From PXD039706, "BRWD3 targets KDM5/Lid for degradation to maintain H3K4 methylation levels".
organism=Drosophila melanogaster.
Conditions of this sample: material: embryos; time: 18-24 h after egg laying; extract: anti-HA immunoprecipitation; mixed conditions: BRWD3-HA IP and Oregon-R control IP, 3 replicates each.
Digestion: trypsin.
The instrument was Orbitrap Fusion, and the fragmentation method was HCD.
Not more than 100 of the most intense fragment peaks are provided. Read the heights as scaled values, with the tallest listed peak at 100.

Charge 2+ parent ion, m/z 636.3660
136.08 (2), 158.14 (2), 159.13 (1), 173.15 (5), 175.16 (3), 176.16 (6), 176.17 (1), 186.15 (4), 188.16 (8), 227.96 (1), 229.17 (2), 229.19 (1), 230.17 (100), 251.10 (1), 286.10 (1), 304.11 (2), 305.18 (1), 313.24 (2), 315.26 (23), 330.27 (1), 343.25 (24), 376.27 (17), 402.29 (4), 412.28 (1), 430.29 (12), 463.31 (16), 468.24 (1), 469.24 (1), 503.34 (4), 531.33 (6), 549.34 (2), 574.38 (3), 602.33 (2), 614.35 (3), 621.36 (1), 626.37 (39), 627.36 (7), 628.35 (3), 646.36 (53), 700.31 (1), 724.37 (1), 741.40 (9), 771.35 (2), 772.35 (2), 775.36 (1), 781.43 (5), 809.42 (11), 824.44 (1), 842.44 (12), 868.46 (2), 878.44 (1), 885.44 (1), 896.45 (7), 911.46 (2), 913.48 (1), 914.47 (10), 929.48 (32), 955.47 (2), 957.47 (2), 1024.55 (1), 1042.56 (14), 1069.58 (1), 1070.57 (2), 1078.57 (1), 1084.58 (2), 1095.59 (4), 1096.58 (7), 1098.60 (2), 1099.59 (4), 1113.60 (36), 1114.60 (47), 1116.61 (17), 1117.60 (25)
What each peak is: 136.08 [imm Y], 230.17 [tag ion], 251.10 [internal-YS], 286.10 [internal-STD-18], 304.11 [internal-STD], 315.26 [a1], 343.25 [b1], 376.27 [y1], 402.29 [a2], 412.28 [b2-18], 430.29 [b2], 463.31 [y2], 503.34 [a3], 531.33 [b3], 626.37 [y3], 627.36 [p-18(2+)], 628.35 [b4-18], 646.36 [b4], 724.37 [y4-17], 741.40 [y4], 781.43 [a5], 809.42 [b5], 824.44 [y5-18], 842.44 [y5], 868.46 [a6], 878.44 [b6-18], 896.45 [b6], 911.46 [y6-18], 929.48 [y6]
Potential peptides: {"(tmt)-LSTDYSK(tmt)": "99%"}
Modifications: a TMT 6/10/11-plex tag on the N-terminus and a TMT 6/10/11-plex tag on K7
Elemental formula: C51[13C]8H96N10[15N]2O18
Calculated monoisotopic mass: 1270.7175 Da
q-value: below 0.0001
Protein match: Tubulin alpha-4 chain (alphaTub67C, P06606)
Residues: 168-174
Organism: Drosophila melanogaster
Order not shown by the fragments: none